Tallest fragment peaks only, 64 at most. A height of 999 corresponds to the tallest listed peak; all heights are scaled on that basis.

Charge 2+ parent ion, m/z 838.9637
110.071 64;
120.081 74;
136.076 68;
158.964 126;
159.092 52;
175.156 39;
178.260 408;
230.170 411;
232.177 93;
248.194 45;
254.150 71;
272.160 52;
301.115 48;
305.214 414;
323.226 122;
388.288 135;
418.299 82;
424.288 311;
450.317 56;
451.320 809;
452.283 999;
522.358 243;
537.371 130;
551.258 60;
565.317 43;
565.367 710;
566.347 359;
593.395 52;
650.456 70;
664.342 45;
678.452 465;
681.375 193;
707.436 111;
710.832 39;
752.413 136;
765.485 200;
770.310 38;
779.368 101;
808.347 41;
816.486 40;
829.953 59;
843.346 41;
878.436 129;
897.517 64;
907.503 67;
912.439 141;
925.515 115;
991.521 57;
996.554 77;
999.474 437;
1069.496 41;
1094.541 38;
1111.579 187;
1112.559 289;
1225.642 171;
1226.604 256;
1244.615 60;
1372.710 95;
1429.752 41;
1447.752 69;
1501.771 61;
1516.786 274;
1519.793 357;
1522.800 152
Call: (tmtpro)-FILSC(cam)ADDK(tmtpro) (confidence 99%)
Error: +1.7 ppm; Backbone bonds with an ion: 8 of 8; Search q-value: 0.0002; From protein: Platelet-activating factor acetylhydrolase IB subunit beta (Pafah1b1, P63005); Measured neutral mass: 1675.913 Da; Order taken from the database: none
Marked peaks:
110.071 64 (?);
120.081 74 (immonium F);
136.076 68 (?);
158.964 126 (?);
159.092 52 (?);
175.156 39 (?);
178.260 408 (?);
230.170 411 (?);
232.177 93 (?);
248.194 45 (?);
254.150 71 (?);
272.160 52 (?);
301.115 48 (?);
305.214 414 (intact tag);
323.226 122 (?);
388.288 135 (?);
418.299 82 (?);
424.288 311 (a1);
450.317 56 (?);
451.320 809 (y1);
452.283 999 (b1);
522.358 243 (?);
537.371 130 (a2);
551.258 60 (?);
565.317 43 (?);
565.367 710 (b2);
566.347 359 (y2);
593.395 52 (?);
650.456 70 (a3);
664.342 45 (y3-NH3);
678.452 465 (b3);
681.375 193 (y3);
707.436 111 (?);
710.832 39 (?);
752.413 136 (y4);
765.485 200 (b4);
770.310 38 (?);
779.368 101 (?);
808.347 41 (?);
816.486 40 (?);
829.953 59 (precursor-H2O(2+));
843.346 41 (?);
878.436 129 (?);
897.517 64 (a5);
907.503 67 (b5-H2O);
912.439 141 (y5);
925.515 115 (b5);
991.521 57 (?);
996.554 77 (b6);
999.474 437 (y6);
1069.496 41 (?);
1094.541 38 (y7-H2O);
1111.579 187 (b7);
1112.559 289 (y7);
1225.642 171 (y8);
1226.604 256 (b8);
1244.615 60 (?);
1372.710 95 (?);
1429.752 41 (?);
1447.752 69 (?);
1501.771 61 (?);
1516.786 274 (?);
1519.793 357 (?);
1522.800 152 (?)

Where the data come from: The sample was prepared from Mus musculus. Proteins were proteolysed with trypsin. Spectra were recorded on Orbitrap Fusion Lumos using HCD fragmentation.